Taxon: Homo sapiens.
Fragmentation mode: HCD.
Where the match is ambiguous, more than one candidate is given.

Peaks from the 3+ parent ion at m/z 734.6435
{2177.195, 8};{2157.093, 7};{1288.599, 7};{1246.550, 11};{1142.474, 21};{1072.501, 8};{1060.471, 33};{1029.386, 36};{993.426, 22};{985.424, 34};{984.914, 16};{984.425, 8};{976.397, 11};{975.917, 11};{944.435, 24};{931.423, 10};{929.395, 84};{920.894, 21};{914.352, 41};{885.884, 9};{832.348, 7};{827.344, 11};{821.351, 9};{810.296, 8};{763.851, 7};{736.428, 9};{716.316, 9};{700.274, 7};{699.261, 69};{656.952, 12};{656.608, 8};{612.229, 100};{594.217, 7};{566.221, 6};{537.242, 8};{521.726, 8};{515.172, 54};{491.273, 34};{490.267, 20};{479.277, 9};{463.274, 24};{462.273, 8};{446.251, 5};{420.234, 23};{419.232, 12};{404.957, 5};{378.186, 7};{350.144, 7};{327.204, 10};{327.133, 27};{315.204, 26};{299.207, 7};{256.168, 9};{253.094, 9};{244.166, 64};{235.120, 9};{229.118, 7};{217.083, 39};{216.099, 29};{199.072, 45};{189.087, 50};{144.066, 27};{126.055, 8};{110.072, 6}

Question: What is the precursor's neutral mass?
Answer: The m/z less the proton mass (1.00728), all multiplied by 3, is 2200.909 Da.

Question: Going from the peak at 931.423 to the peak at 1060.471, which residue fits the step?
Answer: Delta = 129.048; match: glutamate (E) (residue mass 129.043).

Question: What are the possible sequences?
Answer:
* DTQSEDRVELDSQSPHDED | confident

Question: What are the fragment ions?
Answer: {"imm H": 110.072, "a2": 189.087, "b2-H2O": 199.072, "QS internal": 216.099, "b2": 217.083, "VE internal": 229.118, "PH internal": 235.120, "HD internal": 253.094, "b3-H2O": 327.133, "y4": 515.172, "b9-H2O 2+": 521.726, "y5-H2O": 594.217, "y5": 612.229, "y6": 699.261, "y13 2+": 763.851, "y7-NH3": 810.296, "y14 2+": 821.351, "b7": 832.348, "y15 2+": 885.884, "y8": 914.352, "y16-NH3 2+": 920.894, "y16 2+": 929.395, "b8": 931.423, "y17-H2O 2+": 984.425, "y17-NH3 2+": 984.914, "y17-NH3 2+ iso1": 985.424, "y17 2+": 993.426, "y9": 1029.386, "b9": 1060.471, "y10": 1142.474}

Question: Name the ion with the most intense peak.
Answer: The peak at m/z 612.229 is the ion y5, which here means the last 5 residues (PHDED), charge 1+.